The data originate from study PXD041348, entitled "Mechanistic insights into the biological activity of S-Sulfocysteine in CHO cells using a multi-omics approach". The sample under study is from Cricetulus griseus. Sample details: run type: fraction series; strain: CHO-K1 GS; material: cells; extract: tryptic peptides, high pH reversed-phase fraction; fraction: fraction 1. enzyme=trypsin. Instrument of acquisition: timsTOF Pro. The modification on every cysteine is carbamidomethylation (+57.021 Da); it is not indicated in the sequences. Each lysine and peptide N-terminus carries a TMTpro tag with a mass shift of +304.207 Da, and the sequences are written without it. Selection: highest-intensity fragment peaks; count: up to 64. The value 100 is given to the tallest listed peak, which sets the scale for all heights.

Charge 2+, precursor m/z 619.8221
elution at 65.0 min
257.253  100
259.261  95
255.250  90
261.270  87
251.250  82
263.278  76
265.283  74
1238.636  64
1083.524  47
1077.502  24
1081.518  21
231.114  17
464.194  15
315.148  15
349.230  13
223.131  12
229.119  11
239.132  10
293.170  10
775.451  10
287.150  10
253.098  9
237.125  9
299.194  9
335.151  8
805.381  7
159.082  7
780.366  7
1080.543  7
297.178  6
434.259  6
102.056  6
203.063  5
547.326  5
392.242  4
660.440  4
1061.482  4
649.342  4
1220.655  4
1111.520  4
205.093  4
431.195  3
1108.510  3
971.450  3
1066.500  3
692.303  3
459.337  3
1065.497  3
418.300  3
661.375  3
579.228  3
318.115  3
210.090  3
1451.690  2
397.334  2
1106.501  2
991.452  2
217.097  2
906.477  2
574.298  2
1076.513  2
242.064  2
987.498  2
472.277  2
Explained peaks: {"precursor": 1238.636, "y3": 464.194, "b4": 775.451, "y2": 335.151, "y6": 805.381, "b1": 434.259, "imm E": 102.056, "y5": 692.303, "y4": 579.228}
Proposed peptides:
1. EIIDECR (prob. 0.90)
Mods: only the fixed ones; Molecular formula: C45[13C]7H88N12[15N]2O18S; Calculated monoisotopic mass: 1237.6297 Da; Bond coverage: 5 of 6; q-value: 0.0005; Measured neutral mass: 1237.630 Da; Order not shown by the fragments: C6-R7